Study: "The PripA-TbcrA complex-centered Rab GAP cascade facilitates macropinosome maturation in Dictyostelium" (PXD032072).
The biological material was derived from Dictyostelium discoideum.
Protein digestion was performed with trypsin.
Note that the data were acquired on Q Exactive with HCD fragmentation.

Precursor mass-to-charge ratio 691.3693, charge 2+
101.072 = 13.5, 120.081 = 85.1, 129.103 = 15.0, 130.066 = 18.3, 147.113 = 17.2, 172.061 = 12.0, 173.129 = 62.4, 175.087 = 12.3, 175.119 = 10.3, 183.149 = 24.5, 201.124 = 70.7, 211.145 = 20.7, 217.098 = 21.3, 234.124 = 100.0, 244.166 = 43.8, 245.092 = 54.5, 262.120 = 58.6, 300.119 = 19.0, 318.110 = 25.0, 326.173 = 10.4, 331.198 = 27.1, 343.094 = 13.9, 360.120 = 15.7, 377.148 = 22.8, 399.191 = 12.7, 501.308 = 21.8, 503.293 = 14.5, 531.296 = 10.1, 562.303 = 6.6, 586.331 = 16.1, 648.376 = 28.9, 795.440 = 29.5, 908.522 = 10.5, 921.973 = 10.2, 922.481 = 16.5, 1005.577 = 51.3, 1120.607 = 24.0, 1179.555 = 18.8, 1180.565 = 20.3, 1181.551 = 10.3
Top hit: NFDPLFFGISPK [secure, 99%]
Formula: C68H96N14O17
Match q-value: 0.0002
Precursor neutral mass: 1380.724 Da
Residues the ladder does not order: N1-F2, G8-I9
Peak assignments:
101.072 = 13.5 [unassigned], 120.081 = 85.1 [Imm-F], 129.103 = 15.0 [y1-H2O+], 130.066 = 18.3 [unassigned], 147.113 = 17.2 [y1+], 172.061 = 12.0 [unassigned], 173.129 = 62.4 [internal IS-CO], 175.087 = 12.3 [unassigned], 175.119 = 10.3 [unassigned], 183.149 = 24.5 [internal PL-CO], 201.124 = 70.7 [internal IS], 211.145 = 20.7 [internal PL], 217.098 = 21.3 [unassigned], 234.124 = 100.0 [a2+], 244.166 = 43.8 [y2+], 245.092 = 54.5 [b2-NH3+], 262.120 = 58.6 [b2+], 300.119 = 19.0 [unassigned], 318.110 = 25.0 [unassigned], 326.173 = 10.4 [internal DPL], 331.198 = 27.1 [y3+], 343.094 = 13.9 [unassigned], 360.120 = 15.7 [b3-NH3+], 377.148 = 22.8 [b3+], 399.191 = 12.7 [unassigned], 501.308 = 21.8 [y5+], 503.293 = 14.5 [y9++], 531.296 = 10.1 [unassigned], 562.303 = 6.6 [internal PLFFG], 586.331 = 16.1 [unassigned], 648.376 = 28.9 [y6+], 795.440 = 29.5 [y7+], 908.522 = 10.5 [y8+], 921.973 = 10.2 [unassigned], 922.481 = 16.5 [unassigned], 1005.577 = 51.3 [y9+], 1120.607 = 24.0 [y10+], 1179.555 = 18.8 [unassigned], 1180.565 = 20.3 [unassigned], 1181.551 = 10.3 [unassigned]